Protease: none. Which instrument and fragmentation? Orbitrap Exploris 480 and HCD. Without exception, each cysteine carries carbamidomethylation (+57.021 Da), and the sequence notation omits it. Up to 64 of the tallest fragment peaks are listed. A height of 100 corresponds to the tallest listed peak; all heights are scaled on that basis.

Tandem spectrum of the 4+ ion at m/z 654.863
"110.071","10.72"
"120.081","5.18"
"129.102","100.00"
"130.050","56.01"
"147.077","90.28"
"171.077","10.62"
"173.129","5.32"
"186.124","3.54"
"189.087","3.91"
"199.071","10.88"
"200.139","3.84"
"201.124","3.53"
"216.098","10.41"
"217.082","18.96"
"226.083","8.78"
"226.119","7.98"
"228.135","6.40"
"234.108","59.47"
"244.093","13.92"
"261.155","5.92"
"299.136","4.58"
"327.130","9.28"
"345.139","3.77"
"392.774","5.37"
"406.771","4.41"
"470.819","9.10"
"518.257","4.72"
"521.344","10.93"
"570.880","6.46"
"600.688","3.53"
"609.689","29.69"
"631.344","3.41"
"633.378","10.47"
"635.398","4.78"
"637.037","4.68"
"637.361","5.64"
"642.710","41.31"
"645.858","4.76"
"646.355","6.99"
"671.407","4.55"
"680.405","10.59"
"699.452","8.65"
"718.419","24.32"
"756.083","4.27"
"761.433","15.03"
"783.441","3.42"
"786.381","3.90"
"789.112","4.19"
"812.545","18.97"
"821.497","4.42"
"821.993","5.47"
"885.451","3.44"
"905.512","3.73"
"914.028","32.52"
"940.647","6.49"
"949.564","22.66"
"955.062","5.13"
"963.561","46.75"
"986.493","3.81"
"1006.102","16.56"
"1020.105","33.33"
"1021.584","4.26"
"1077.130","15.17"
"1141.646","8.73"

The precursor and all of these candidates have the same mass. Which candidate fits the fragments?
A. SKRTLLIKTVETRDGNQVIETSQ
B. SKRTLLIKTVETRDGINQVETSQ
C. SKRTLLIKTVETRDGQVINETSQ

SKRTLLIKTVETRDGQVINETSQ, labeled C. Tally of matched b and y ions: 15 for A, 17 for B and 19 for C.

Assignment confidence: very high
Assigned peaks: 147.077 is y1, 234.108 is y2, 699.452 is b6, 812.545 is b7, 406.771 is b7^2, 470.819 is b8^2, 521.344 is b9^2, 570.880 is b10^2, 635.398 is b11^2, 914.028 is b16^2, 609.689 is b16^3, 963.561 is b17^2, 642.710 is b17^3, 1020.105 is b18^2, 680.405 is b18^3, 1077.130 is b19^2, 718.419 is b19^3, 1141.646 is b20^2, 761.433 is b20^3, 130.050 is y1-17, 216.098 is y2-18, 217.082 is y2-17, 905.512 is b16-17^2, 171.077 is int TS-18, 173.129 is int TV-28, 189.087 is int TS, 200.139 is int QV-28, 201.124 is int TV, 226.083 is int NE-18, 228.135 is int QV, 244.093 is int NE, 327.130 is int NET-18, 345.139 is int NET